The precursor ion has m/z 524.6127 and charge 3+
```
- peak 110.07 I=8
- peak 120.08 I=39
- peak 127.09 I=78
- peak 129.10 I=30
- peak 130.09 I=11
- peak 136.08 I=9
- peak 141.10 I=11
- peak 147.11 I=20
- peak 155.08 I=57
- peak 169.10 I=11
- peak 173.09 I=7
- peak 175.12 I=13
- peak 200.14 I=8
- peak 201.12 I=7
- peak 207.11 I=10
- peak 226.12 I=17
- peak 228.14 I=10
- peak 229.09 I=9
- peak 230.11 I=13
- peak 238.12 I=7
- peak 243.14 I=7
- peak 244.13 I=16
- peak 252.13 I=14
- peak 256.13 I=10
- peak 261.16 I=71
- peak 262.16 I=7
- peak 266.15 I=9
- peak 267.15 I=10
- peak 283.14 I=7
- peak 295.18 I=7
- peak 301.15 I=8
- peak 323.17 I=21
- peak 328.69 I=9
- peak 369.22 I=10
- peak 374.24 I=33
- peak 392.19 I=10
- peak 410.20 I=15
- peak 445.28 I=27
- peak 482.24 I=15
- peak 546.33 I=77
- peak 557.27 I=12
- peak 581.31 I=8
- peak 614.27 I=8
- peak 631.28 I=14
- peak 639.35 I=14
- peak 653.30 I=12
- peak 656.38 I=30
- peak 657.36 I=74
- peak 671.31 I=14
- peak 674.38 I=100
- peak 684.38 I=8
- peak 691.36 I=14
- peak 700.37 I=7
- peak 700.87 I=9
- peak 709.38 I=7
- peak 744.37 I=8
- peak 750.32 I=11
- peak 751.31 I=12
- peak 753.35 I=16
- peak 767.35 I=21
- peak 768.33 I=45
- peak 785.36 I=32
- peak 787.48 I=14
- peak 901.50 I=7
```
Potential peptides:
1) GPPASFNNIQTAINK | confident
Explained intensity: 84%
Backbone bonds with an ion: 13 of 14
Taxon: Homo sapiens
Annotated peaks:
```
- peak 110.07 I=8 [n/a]
- peak 120.08 I=39 [immonium F]
- peak 127.09 I=78 [a2]
- peak 129.10 I=30 [y1-H2O]
- peak 130.09 I=11 [y1-NH3]
- peak 136.08 I=9 [n/a]
- peak 141.10 I=11 [PA-CO internal]
- peak 147.11 I=20 [y1]
- peak 155.08 I=57 [b2]
- peak 169.10 I=11 [PA internal]
- peak 173.09 I=7 [TA internal]
- peak 175.12 I=13 [n/a]
- peak 200.14 I=8 [NI-CO internal]
- peak 201.12 I=7 [n/a]
- peak 207.11 I=10 [n/a]
- peak 226.12 I=17 [n/a]
- peak 228.14 I=10 [NI internal]
- peak 229.09 I=9 [NN internal]
- peak 230.11 I=13 [QT internal]
- peak 238.12 I=7 [PAS-H2O internal]
- peak 243.14 I=7 [y2-H2O]
- peak 244.13 I=16 [y2-NH3]
- peak 252.13 I=14 [b3]
- peak 256.13 I=10 [PAS internal]
- peak 261.16 I=71 [y2]
- peak 262.16 I=7 [n/a]
- peak 266.15 I=9 [PPA internal]
- peak 267.15 I=10 [n/a]
- peak 283.14 I=7 [QTA-H2O internal]
- peak 295.18 I=7 [a4]
- peak 301.15 I=8 [QTA internal]
- peak 323.17 I=21 [b4]
- peak 328.69 I=9 [y6-H2O^2+]
- peak 369.22 I=10 [n/a]
- peak 374.24 I=33 [y3]
- peak 392.19 I=10 [b5-H2O]
- peak 410.20 I=15 [b5]
- peak 445.28 I=27 [y4]
- peak 482.24 I=15 [n/a]
- peak 546.33 I=77 [y5]
- peak 557.27 I=12 [b6]
- peak 581.31 I=8 [n/a]
- peak 614.27 I=8 [n/a]
- peak 631.28 I=14 [PASFNN internal]
- peak 639.35 I=14 [n/a]
- peak 653.30 I=12 [b7-H2O]
- peak 656.38 I=30 [y6-H2O]
- peak 657.36 I=74 [y6-NH3]
- peak 671.31 I=14 [b7]
- peak 674.38 I=100 [y6]
- peak 684.38 I=8 [n/a]
- peak 691.36 I=14 [n/a]
- peak 700.37 I=7 [y13-H2O^2+]
- peak 700.87 I=9 [y13-NH3^2+]
- peak 709.38 I=7 [y13^2+]
- peak 744.37 I=8 [n/a]
- peak 750.32 I=11 [n/a]
- peak 751.31 I=12 [n/a]
- peak 753.35 I=16 [n/a]
- peak 767.35 I=21 [b8-H2O]
- peak 768.33 I=45 [b8-NH3]
- peak 785.36 I=32 [b8]
- peak 787.48 I=14 [y7]
- peak 901.50 I=7 [y8]
```

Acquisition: The specimen is from Homo sapiens. Precursor fragmentation: HCD.